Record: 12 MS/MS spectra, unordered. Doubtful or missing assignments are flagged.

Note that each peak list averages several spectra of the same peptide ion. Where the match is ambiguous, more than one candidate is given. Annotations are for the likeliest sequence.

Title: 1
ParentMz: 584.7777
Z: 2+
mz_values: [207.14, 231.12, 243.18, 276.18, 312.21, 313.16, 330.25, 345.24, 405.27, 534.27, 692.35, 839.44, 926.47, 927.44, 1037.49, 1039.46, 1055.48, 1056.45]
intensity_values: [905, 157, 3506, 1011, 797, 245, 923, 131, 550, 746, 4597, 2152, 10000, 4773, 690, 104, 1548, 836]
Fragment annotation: {"276.18": "y2+ +TR", "405.27": "y3+ +E", "534.27": "y4+ +E", "692.35": "y6+ +AS", "839.44": "y7+ +F", "926.47": "y8+ +S", "1055.48": "y9+ +E", "243.18": "b2+ +LE", "330.25": "b3+ +S", "1037.49": "y9-H2O+", "312.21": "b3-H2O+", "927.44": "y8+ M+1", "1056.45": "y9+ M+1"}
Assignment: LESFASEETR
Match confidence: near certain, 99%
Backbone bonds with an ion: 7 of 9

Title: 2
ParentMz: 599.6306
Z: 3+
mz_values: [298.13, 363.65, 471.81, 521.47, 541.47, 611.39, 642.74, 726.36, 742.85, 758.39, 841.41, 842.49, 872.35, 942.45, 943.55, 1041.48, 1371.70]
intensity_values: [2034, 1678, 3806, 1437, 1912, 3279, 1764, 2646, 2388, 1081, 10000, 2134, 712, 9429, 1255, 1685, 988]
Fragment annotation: {"611.39": "y5+", "726.36": "y6+ +D", "363.65": "y6++", "841.41": "y7+ +N[Deamidated]", "942.45": "y8+ +T", "471.81": "y8++", "1041.48": "y9+ +V", "521.47": "y9++", "642.74": "y12++ +AGD", "1371.70": "y13+ +S", "742.85": "y14++ +L", "842.49": "y7+ M+1", "943.55": "y8+ M+1"}
Assignment: GASPLSAGDVTN[Deamidated]DLSHVR
Match confidence: very likely, 90%
Backbone bonds with an ion: 8 of 17

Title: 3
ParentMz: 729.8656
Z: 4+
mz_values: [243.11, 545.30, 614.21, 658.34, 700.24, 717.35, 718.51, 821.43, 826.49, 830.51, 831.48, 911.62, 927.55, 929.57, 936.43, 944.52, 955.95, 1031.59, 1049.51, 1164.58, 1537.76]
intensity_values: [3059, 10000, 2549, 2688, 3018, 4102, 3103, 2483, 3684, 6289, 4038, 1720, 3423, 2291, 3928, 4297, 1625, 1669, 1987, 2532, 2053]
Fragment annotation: {"545.30": "y5+", "658.34": "y6+ +L", "821.43": "y7+ +Y", "936.43": "y8+ +D", "1049.51": "y9+ +L", "1164.58": "y10+ +D", "1537.76": "y13+ +LEM", "1031.59": "y9-H2O+", "929.57": "y16-H2O++"}
Assignment: LVEEGAQVSAGQPILEMDLDYLNANAR
Match confidence: very likely, 90%
Backbone bonds with an ion: 7 of 26

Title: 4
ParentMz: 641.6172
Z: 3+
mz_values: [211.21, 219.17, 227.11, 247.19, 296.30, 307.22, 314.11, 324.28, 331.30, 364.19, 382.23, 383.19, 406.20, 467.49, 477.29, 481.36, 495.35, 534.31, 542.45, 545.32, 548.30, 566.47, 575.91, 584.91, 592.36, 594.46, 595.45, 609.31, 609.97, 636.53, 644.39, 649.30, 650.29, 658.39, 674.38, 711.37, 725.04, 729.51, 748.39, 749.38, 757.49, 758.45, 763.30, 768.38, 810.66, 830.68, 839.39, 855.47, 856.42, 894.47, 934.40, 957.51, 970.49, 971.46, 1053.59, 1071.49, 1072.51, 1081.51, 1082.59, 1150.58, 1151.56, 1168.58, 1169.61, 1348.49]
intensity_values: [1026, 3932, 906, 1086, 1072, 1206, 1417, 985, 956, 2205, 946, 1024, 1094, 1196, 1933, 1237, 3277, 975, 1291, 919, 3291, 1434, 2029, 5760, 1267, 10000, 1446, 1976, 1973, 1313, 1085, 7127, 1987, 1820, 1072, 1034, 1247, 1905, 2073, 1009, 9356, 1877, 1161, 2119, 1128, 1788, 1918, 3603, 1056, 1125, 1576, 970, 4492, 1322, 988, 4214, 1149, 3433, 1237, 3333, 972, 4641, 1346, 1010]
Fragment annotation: {"406.20": "y3+ +C[Carbamidomethyl]AR", "592.36": "y5+ +AD", "649.30": "y6+ +G", "748.39": "y7+ +V", "934.40": "y8+ +W", "219.17": "b2+ +AM[Oxidation]", "534.31": "b5+ +SDL", "763.30": "b7+ +QT", "495.35": "b9++ +PE", "839.39": "b15++", "644.39": "b6-H2O+", "650.29": "y6+ M+1", "749.38": "y7+ M+1"}
Assignment: AM[Oxidation]SDLQTPEWVGADC[Carbamidomethyl]AR
Match confidence: very likely, 90%
Backbone bonds with an ion: 9 of 16

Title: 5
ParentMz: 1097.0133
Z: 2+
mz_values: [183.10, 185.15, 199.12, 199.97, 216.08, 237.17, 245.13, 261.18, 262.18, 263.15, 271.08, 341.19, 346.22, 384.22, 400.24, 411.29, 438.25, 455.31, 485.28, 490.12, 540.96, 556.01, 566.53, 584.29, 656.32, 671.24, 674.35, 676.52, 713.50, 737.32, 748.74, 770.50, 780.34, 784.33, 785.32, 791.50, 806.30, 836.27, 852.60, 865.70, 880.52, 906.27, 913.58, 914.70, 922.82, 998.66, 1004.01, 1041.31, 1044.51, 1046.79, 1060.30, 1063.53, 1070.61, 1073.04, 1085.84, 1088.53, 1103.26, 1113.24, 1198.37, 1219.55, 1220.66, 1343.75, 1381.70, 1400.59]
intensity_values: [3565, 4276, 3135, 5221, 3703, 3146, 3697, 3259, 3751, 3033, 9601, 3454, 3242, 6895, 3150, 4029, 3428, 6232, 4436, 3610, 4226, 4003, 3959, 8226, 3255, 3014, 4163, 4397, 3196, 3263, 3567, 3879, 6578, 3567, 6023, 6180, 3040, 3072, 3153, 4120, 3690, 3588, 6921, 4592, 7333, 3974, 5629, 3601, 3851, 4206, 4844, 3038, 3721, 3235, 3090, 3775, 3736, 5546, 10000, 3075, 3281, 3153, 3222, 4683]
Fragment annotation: {"237.17": "y2+ +AF", "199.97": "b2+ +AQ", "271.08": "b3+ +A", "384.22": "b4+ +L", "455.31": "b5+ +A", "584.29": "b6+ +E", "671.24": "b7+ +S", "784.33": "b8+ +I", "913.58": "b9+ +E", "1400.59": "b13+", "183.10": "b2-NH3+", "438.25": "b5-NH3+", "914.70": "b9+ M+1"}
Assignment: AQALAESIEEQDDDTNLIAF
Match confidence: near certain, 99%
Backbone bonds with an ion: 10 of 19

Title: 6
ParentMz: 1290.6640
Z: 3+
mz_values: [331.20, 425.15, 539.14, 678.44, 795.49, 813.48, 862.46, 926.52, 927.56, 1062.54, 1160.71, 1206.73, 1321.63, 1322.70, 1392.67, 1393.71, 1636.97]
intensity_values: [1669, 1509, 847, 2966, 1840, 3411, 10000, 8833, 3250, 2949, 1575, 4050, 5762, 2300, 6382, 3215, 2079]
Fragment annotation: {"331.20": "y3+ +GVR", "678.44": "y6+ +SME", "862.46": "y8+ +AL", "1062.54": "y10+ +TV", "1206.73": "y12+ +GS", "1321.63": "y13+ +D", "1392.67": "y14+ +A", "1636.97": "y16+ +ML", "813.48": "b8+", "926.52": "b9+ +L", "795.49": "b8-H2O+", "927.56": "b9+ M+1", "1322.70": "y13+ M+1", "1393.71": "y14+ M+1"}
Assignment: ALPTYGPLLPAAVTSANPQQATAMLADGSTVALSMEGVR
Match confidence: very likely, 90%
Backbone bonds with an ion: 10 of 38

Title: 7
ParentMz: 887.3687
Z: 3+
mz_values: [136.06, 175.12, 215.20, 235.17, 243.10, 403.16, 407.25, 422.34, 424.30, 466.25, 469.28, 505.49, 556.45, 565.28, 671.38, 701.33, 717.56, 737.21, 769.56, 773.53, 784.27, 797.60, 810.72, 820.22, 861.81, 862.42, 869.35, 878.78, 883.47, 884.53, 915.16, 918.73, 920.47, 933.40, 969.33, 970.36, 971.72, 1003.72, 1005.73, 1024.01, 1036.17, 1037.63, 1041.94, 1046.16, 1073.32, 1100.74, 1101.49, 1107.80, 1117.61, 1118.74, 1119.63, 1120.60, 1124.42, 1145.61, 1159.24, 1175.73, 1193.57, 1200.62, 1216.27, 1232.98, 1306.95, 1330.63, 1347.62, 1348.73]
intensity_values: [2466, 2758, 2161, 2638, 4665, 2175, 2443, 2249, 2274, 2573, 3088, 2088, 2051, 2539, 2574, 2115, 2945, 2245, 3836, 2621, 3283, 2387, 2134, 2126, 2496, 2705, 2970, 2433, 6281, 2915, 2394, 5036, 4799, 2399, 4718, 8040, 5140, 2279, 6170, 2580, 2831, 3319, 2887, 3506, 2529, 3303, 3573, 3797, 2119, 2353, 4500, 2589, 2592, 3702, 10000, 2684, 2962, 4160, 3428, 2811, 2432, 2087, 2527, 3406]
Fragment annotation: {"175.12": "y1+ +R", "469.28": "y3+ +FF", "671.38": "y5+ +SD", "883.47": "y7+ +PD", "970.36": "y8+ +S", "1101.49": "y9+ +M", "1200.62": "y10+ +V", "1347.62": "y11+ +M[Oxidation]", "235.17": "b2+ +AY", "565.28": "b5+ +ENS", "1330.63": "y11-NH3+", "136.06": "immonium Y", "884.53": "y7+ M+1"}
Assignment: AYENSFSGN[Deamidated]QDVM[Oxidation]VMSPDSDFFR
Match confidence: likely, 80%
Close rivals: AYEN[Deamidated]SFSGNQDVM[Oxidation]VMSPDSDFFR [long shot, 10%]; AYENSFSGN[Deamidated]QDVMVM[Oxidation]SPDSDFFR [long shot, 5%]

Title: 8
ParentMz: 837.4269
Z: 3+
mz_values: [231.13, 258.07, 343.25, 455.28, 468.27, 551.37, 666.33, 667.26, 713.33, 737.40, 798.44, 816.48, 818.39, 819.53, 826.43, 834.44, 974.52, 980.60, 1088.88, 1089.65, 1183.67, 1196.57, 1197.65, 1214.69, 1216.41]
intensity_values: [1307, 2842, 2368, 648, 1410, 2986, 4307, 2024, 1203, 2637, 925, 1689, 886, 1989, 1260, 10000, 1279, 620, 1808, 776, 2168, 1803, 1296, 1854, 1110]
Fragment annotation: {"551.37": "y5+", "666.33": "y6+ +N[Deamidated]", "737.40": "y7+ +A", "834.44": "y8+ +P", "468.27": "y9++ +T", "1183.67": "y11+ +FT", "258.07": "b3+ +AEG", "826.43": "b9+", "1214.69": "b13+", "816.48": "y8-H2O+", "1196.57": "b13-H2O+", "343.25": "a4+", "798.44": "a9+", "667.26": "y6+ M+1", "1197.65": "b13-H2O+ M+1"}
Assignment: AEGILGTIAGDDTIFTTPAN[Deamidated]GFTVK
Match confidence: very likely, 90%
Backbone bonds with an ion: 9 of 24

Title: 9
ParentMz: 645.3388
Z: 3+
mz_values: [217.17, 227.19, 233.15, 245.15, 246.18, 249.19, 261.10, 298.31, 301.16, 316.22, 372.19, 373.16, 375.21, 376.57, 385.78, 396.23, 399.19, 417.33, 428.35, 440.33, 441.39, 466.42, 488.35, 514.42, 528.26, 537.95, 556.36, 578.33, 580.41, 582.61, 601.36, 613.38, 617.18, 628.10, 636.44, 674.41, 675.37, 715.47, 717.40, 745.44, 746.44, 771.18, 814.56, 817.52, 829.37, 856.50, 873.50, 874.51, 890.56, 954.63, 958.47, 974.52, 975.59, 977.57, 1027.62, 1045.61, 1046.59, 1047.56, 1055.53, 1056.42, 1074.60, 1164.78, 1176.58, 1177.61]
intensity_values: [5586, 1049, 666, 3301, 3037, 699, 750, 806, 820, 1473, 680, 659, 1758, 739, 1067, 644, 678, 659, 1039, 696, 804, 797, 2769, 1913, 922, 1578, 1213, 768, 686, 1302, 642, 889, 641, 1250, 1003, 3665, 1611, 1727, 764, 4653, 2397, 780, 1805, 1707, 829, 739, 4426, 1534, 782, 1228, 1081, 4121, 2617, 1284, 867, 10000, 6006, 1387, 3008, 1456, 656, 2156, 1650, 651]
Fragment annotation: {"556.36": "y4+", "829.37": "y7+ +ESG", "958.47": "y8+ +E", "1055.53": "y9+ +P", "528.26": "y9++", "227.19": "b2+ +LI", "298.31": "b3+ +A", "613.38": "y5+ or y11++", "1056.42": "y9+ M+1"}
Assignment: LIAAAPTAVAPEESGFYAR
Match confidence: very likely, 90%
Backbone bonds with an ion: 6 of 18

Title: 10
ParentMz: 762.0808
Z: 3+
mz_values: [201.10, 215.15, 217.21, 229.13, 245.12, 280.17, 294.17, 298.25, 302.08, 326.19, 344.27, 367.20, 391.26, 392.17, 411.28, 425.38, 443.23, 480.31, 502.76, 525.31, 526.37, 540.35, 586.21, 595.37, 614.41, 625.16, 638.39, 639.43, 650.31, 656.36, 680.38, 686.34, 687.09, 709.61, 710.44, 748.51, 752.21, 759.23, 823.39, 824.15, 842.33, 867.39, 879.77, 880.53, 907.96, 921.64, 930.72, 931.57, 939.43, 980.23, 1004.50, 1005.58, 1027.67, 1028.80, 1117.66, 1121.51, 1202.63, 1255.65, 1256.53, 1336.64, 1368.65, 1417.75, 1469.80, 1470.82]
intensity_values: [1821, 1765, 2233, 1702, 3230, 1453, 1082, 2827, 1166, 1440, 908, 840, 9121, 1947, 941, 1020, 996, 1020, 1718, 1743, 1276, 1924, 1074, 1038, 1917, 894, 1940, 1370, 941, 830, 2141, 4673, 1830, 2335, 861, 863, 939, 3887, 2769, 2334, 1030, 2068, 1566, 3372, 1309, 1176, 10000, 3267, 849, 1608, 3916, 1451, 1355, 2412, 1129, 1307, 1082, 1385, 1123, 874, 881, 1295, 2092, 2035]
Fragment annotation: {"294.17": "y3+ +FGA", "391.26": "y4+ +P", "638.39": "y6+ +L[Label:13C(6)]K", "1004.50": "y9+ +HND", "502.76": "y9++", "1117.66": "y10+ +I", "759.23": "y14++", "823.39": "y15++ +E", "930.72": "y17++ +TL", "980.23": "y18++ +V", "1028.80": "y19++ +P", "686.34": "y19+++", "229.13": "b2+ +LD", "326.19": "b3+ +P", "921.64": "y17-H2O++", "201.10": "a2+", "298.25": "a3+", "709.61": "y13++ or b13++", "867.39": "y8+ or b8+", "1417.75": "y13+ or b13+", "392.17": "y4+ M+1", "1005.58": "y9+ M+1"}
Assignment: LDPVTLEVTQAIHNDL[Label:13C(6)]KPFGA
Match confidence: near certain, 99%
Backbone bonds with an ion: 10 of 20

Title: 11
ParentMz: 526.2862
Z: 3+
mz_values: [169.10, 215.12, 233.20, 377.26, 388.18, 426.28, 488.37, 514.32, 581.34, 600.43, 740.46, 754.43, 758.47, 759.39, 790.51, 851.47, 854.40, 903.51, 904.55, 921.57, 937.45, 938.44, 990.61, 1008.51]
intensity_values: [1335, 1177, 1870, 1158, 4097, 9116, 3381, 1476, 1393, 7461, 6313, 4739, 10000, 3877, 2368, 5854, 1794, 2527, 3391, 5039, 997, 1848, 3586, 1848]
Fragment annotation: {"388.18": "y3+ +NVR", "600.43": "y5+ +IV", "758.47": "y7+ +GT", "921.57": "y8+ +Y", "1008.51": "y9+ +S", "903.51": "y8-H2O+", "759.39": "y7+ M+1"}
Assignment: QVQNVSYGTIVNVR
Match confidence: very likely, 90%
Backbone bonds with an ion: 5 of 13

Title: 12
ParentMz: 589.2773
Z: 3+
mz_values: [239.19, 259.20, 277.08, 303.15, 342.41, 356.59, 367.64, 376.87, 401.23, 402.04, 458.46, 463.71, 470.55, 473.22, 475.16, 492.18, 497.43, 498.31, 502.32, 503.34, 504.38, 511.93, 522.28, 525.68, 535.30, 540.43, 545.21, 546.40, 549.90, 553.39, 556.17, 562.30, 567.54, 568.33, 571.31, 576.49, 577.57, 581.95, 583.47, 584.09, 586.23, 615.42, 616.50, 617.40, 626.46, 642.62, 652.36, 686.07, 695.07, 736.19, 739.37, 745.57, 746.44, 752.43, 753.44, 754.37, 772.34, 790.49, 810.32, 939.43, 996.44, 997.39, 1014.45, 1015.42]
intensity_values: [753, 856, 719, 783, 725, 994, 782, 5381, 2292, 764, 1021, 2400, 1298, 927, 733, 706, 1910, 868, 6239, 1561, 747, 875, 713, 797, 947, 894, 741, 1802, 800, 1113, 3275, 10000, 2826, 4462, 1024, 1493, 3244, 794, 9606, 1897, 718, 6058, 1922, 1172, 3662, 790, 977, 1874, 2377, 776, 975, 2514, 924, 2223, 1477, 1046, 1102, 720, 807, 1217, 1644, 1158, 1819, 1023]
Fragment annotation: {"401.23": "y3+ +PER", "502.32": "y4+ +T", "615.42": "y5+ +L", "752.43": "y6+ +H", "376.87": "y6++", "562.30": "y9++ +ELE", "626.46": "y11++ +AG", "695.07": "y12++ +H", "745.57": "y13++ +T", "277.08": "b2+ +EM[Oxidation]", "586.23": "b5+ +THA", "772.34": "b7+ +GE", "1014.45": "b9+ +LE", "576.49": "b10++ +H", "581.95": "y10-H2O++", "568.33": "b5-H2O+", "996.44": "b9-H2O+", "583.47": "parent-H2O+++", "402.04": "y3+ M+1", "503.34": "y4+ M+1", "616.50": "y5+ M+1", "997.39": "b9-H2O+ M+1", "1015.42": "b9+ M+1"}
Assignment: EM[Oxidation]THAGELEHLTPER
Match confidence: near certain, 99%
Backbone bonds with an ion: 10 of 14

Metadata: The biological material was derived from Escherichia coli. The peptide ions were fragmented by HCD. Fragment masses are of low resolution, good to about 0.5 m/z.